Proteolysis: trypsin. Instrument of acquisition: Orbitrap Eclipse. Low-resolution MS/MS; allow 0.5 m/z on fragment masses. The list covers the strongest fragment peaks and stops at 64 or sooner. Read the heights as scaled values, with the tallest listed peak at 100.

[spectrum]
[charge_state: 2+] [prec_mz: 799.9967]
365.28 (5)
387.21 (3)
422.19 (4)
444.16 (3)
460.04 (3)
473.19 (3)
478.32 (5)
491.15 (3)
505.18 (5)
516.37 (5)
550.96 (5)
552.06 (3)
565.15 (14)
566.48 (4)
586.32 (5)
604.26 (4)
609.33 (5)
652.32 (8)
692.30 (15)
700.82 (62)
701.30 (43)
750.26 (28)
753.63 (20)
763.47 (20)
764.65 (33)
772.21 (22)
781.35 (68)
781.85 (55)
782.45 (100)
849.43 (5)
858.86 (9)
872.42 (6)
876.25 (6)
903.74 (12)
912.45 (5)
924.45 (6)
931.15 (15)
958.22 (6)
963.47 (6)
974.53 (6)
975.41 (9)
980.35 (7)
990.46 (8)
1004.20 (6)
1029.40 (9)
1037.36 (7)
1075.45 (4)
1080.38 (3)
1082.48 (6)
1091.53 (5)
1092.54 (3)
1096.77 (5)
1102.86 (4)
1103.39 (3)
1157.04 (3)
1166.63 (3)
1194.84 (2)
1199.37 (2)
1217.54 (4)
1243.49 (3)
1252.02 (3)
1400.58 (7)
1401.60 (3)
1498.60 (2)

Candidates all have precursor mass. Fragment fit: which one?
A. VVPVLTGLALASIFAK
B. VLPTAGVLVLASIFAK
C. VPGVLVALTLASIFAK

A: VVPVLTGLALASIFAK. A count of matched b and y ions gives 11 for A, 5 for B and 5 for C.

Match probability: 98%
Annotation: 365.28 (y3) | 478.32 (y4) | 565.15 (y5) | 609.33 (b6) | 652.32 (y13(2+)) | 692.30 (y14-H2O(2+) or y14-NH3(2+)) | 700.82 (y14(2+)) | 750.26 (y15(2+)) | 963.47 (b10) | 990.46 (y10) | 1091.53 (y11) | 1092.54 (y11 iso1) | 1400.58 (y14) | 1401.60 (y14 iso1)